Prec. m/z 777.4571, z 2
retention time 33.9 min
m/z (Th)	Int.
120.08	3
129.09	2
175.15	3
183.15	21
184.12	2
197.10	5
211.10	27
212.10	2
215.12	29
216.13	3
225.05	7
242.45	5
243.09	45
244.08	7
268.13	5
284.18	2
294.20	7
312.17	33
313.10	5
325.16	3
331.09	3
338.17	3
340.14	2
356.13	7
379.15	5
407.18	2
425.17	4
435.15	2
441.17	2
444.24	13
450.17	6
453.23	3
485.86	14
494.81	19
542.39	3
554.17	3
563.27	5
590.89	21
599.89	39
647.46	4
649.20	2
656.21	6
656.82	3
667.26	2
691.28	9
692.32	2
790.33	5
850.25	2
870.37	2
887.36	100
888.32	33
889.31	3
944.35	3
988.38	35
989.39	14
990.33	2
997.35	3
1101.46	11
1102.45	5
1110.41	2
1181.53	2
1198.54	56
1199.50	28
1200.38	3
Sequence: ELLPLTPVQLAGFR
Probability correct: 99%
Calculated monoisotopic mass: 1552.8977 Da | Precursor mass error: +1.2 ppm | Intensity explained: 75% | Organism: Drosophila melanogaster | Order taken from the database: E1-L2, G12-F13
Labelled peaks: 175.15 is y1 +R, 379.15 is y3 +GF, 450.17 is y4 +A, 563.27 is y5 +L, 691.28 is y6 +Q, 790.33 is y7 +V, 887.36 is y8 +P, 444.24 is y8²⁺, 988.38 is y9 +T, 494.81 is y9²⁺, 1101.46 is y10 +L, 1198.54 is y11 +P, 599.89 is y11²⁺, 243.09 is b2 +EL, 356.13 is b3 +L, 453.23 is b4 +P, 667.26 is b6 +LT, 870.37 is y8-NH3, 485.86 is y9-H2O²⁺, 1181.53 is y11-NH3, 590.89 is y11-H2O²⁺, 225.05 is b2-H2O, 338.17 is b3-H2O, 435.15 is b4-H2O, 649.20 is b6-H2O, 215.12 is a2, 425.17 is a4, 120.08 is imm(F), 692.32 is y6 13C, 888.32 is y8 13C, 989.39 is y9 13C, 1102.45 is y10 13C, 1199.50 is y11 13C

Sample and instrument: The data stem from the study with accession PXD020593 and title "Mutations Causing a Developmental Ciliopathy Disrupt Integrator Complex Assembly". Species in the dataset: Drosophila melanogaster and Homo sapiens. Sample conditions: strain: S2. Digest: trypsin. Measured on Orbitrap Fusion. Fragments were measured at unit resolution, so match them within 0.5 m/z.